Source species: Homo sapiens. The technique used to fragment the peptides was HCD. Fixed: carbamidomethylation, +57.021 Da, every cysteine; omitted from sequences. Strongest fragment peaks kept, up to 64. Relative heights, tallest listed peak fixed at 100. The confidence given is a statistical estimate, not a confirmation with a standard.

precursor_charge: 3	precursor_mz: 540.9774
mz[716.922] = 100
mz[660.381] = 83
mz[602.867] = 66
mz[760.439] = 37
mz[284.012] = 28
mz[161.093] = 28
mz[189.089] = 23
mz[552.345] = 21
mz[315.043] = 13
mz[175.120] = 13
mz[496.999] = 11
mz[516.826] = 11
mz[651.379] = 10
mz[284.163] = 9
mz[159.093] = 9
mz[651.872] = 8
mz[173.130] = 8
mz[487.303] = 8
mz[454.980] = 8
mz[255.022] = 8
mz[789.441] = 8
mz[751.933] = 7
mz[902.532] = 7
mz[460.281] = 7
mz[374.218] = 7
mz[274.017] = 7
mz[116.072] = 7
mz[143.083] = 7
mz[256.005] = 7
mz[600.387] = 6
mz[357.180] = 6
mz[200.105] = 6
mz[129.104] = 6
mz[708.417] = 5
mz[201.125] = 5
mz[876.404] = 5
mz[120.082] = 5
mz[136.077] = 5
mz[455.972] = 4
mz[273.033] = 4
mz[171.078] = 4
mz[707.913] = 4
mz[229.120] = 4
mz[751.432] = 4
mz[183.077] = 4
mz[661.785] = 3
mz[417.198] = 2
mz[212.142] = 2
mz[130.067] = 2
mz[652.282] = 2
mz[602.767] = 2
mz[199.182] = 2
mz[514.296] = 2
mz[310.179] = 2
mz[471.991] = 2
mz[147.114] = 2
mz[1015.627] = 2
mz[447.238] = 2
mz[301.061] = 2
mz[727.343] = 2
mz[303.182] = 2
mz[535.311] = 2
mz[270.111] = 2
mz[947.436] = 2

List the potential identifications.
- TSLDTAILAQRYLR, probability 99%

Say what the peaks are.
[(136.077, "imm(Y)"), (161.093, "a2"), (171.078, "b2-H2O"), (173.130, "internal SL-CO"), (175.120, "y1"), (189.089, "b2"), (200.105, "internal AQ"), (201.125, "internal SL"), (229.120, "internal LD"), (284.163, "b3-H2O"), (417.198, "b4"), (460.281, "y7^2"), (516.826, "y8^2"), (552.345, "y9^2"), (602.867, "y10^2"), (651.379, "y11-H2O^2"), (651.872, "y11-NH3^2"), (660.381, "y11^2"), (707.913, "y12-H2O^2"), (708.417, "y12-H2O^2 13C"), (716.922, "y12^2"), (751.432, "y13-H2O^2"), (751.933, "y13-NH3^2"), (760.439, "y13^2"), (789.441, "y6-NH3"), (902.532, "y7-NH3")]

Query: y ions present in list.
y1, y7, y8, y9, y10, y11, y12 and y13.

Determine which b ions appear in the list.
b2 and b4.

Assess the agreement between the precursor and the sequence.
Taking 540.9738 as the calculated m/z, the error equals +6.7 ppm.

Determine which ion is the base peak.
That's y12^2 at m/z 716.922, in other words the last 12 residues (LDTAILAQRYLR), charge 2+.